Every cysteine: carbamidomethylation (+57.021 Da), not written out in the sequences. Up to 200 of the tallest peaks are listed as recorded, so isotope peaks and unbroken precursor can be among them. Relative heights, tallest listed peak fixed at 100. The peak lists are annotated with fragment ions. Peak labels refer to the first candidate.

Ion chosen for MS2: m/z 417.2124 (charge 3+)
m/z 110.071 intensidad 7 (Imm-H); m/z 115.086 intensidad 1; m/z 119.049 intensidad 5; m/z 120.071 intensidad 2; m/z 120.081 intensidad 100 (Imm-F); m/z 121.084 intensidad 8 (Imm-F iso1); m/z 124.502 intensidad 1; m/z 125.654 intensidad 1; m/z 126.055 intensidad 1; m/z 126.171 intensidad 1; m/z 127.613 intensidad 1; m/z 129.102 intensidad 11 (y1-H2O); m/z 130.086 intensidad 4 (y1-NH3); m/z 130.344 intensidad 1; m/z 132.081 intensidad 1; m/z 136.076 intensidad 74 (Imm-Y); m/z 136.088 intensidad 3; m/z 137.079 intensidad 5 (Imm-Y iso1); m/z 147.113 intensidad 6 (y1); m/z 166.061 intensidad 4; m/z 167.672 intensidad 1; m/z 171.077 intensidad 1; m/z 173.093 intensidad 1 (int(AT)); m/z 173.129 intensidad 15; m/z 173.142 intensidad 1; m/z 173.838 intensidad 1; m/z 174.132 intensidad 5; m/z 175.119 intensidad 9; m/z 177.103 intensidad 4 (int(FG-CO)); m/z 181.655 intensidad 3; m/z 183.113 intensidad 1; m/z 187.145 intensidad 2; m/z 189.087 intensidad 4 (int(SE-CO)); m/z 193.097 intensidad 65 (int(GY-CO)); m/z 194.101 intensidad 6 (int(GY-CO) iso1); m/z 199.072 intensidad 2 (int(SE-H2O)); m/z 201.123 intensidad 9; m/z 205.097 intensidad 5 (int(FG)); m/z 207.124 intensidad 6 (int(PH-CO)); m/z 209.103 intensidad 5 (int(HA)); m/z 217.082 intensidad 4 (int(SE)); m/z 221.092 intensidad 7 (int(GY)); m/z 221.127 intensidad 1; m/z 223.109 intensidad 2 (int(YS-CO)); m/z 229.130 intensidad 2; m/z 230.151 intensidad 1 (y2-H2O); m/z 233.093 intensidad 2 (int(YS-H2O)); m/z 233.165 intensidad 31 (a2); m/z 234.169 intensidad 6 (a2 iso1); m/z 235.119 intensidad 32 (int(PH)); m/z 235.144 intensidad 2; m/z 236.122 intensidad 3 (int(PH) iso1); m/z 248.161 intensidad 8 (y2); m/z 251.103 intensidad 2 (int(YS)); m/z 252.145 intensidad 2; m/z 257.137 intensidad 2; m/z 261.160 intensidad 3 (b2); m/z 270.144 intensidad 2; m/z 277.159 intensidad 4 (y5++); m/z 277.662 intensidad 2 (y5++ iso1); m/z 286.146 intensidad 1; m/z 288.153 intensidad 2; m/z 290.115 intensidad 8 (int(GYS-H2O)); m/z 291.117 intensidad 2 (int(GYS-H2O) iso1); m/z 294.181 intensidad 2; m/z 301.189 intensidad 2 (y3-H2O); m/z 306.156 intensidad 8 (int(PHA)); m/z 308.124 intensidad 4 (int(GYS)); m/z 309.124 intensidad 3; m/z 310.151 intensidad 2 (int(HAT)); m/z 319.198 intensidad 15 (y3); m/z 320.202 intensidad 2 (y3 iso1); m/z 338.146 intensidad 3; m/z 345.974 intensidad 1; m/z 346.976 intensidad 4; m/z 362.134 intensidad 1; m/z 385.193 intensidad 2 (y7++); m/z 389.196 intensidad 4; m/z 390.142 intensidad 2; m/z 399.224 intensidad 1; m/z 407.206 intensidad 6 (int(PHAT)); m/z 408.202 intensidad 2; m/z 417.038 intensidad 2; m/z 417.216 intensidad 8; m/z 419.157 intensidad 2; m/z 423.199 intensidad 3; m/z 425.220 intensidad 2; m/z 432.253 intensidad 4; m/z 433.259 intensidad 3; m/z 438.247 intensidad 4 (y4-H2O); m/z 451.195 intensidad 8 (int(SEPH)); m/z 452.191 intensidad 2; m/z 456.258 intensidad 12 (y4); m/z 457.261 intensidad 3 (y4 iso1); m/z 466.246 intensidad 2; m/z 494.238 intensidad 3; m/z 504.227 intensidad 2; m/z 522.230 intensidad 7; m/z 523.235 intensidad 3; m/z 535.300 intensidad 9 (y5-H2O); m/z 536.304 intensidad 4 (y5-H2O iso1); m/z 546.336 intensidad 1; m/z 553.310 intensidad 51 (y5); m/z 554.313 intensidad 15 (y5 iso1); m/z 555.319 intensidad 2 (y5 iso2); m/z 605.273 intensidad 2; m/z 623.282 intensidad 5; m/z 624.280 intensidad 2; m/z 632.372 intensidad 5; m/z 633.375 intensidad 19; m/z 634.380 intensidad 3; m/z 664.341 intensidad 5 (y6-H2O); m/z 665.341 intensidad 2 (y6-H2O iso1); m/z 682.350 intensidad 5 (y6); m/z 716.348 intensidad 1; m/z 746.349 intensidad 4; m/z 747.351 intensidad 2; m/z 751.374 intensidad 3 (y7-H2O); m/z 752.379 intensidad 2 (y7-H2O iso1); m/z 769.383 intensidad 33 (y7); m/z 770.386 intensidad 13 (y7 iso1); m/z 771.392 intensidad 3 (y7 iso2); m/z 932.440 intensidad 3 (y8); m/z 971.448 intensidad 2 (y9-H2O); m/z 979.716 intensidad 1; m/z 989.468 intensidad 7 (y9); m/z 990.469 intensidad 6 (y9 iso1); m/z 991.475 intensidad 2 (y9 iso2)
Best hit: LFGYSEPHATK
Probability correct: 0.99
Chemical formula: C58H84N14O17 | Explained intensity: 77% | From protein: ATP-dependent Clp protease adapter protein ClpS (clpS, P9WPC1) | Protein positions: 50-60 | Species: Mycobacterium tuberculosis | Order not shown by the fragments: L1-F2

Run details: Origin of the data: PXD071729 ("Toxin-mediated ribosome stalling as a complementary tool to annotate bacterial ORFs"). This sample is of Mycobacterium tuberculosis H37Rv origin. Cultures induced with anhydrotetracycline 36 h, labelled with azidohomoalanine 12 h; newly synthesized proteins captured on alkyne click-chemistry resin, on-column trypsin digestion; label-free LC-MS/MS on Orbitrap Eclipse. Digestion protease: trypsin. MS instrument: Orbitrap Eclipse.